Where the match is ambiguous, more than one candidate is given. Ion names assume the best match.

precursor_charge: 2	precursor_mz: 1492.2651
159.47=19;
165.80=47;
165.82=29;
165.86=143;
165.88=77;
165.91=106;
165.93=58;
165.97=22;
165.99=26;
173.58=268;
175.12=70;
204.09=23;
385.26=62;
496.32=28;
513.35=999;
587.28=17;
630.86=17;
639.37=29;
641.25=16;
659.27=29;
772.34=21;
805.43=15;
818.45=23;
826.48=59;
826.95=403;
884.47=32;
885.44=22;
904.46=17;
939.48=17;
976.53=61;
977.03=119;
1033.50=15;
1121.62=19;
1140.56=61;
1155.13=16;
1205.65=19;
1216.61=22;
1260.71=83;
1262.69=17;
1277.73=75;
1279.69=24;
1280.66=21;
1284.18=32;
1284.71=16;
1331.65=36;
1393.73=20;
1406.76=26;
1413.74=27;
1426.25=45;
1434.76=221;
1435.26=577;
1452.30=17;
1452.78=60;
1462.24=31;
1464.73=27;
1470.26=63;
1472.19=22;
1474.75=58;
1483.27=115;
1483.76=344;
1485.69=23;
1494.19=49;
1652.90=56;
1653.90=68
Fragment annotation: y(1) +R = 175.12; y(3) +PL = 385.26; y(4) +K = 513.35; y(7) +PTD = 826.48; y(11) = 1277.73; y(14) +C(mmts)IL = 1652.90; y(14) 2+ = 826.95; y(15) 2+ +D = 884.47; y(17) 2+ +AL = 976.53; y(27) 2+ = 1434.76; b(13) = 1216.61; b(14) +D = 1331.65; y(4)-NH3 = 496.32; y(11)-NH3 = 1260.71; y(14)-NH3 2+ = 818.45; y(27)-NH3 2+ = 1426.25; b(8)-H2O = 659.27; precursor-H2O 2+ = 1483.27; precursor-NH3 2+ = 1483.76; y(17) 2+ iso1 = 977.03; y(27) 2+ iso1 = 1435.26; y(14) iso1 = 1653.90
Best hit: DGSASGTTLLEALDC(mmts)ILPPTRPTDKPLR [90%]
Modified residues: methylthio (MMTS) blocking on C15 | Molecular formula: C127H215N35O43S2 | Precursor mass error: +0.1 ppm | Backbone bonds with an ion: 9 of 27 | Protein's organism: Mus musculus | Order not fixed by the main ion series: G2-E11, A12-L13, C15-L17, P18-R21, P22-D24, P26-L27

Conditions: Taxonomy: Mus musculus. Lacrimal glands lysed in 8 M urea buffer, sonicated; 200 µg protein digested with trypsin/Lys-C on S-Trap; nanoLC (C18, 120 min gradient) on Orbitrap Fusion, DDA top-20 HCD, label-free quantitation. The sample: material: lacrimal gland; strain: NOR/LtJ (NOD-derived); health: Sjögren's disease model (dry eye); time: 38 weeks of age; extract: urea lysate, S-Trap tryptic digest. The protease here was trypsin. The mass spectrometer used was Orbitrap Fusion ETD, with HCD as the fragmentation method.